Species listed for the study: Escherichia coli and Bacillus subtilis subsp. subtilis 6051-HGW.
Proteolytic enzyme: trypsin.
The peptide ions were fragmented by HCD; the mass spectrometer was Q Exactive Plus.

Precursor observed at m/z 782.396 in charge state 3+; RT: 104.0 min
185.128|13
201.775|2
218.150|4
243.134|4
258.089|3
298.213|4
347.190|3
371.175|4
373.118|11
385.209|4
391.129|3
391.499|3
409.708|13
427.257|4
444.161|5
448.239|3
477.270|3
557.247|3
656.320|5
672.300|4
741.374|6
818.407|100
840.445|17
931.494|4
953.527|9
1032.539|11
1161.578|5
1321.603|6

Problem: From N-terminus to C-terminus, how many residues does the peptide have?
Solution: Residues: 22.

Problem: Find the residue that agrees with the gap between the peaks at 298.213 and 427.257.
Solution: gap=129.044; residue=glutamate (E); residue mass=129.043

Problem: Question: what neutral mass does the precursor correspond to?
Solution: The expression (m/z − 1.00728) × 3 evaluates to 2344.166 Da.

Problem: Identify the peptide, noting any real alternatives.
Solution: ALIEAGADVLAC(+57.02)ETIPC(+57.02)LTEAK, confident, 99%

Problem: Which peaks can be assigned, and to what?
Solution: y2 = 218.150; y3 = 347.190; y4 = 448.239; y7 = 818.407; y7^2 = 409.708; y8 = 931.494; y9 = 1032.539; y10 = 1161.578; y11 = 1321.603; b2 = 185.128; b3 = 298.213; b4 = 427.257; b8 = 741.374; b9 = 840.445; b10 = 953.527; int IE = 243.134; int PC(+57.02) = 258.089; int IPC(+57.02) = 371.175; int C(+57.02)ET-18 = 373.118; int C(+57.02)ET = 391.129; int PC(+57.02)LTEA = 672.300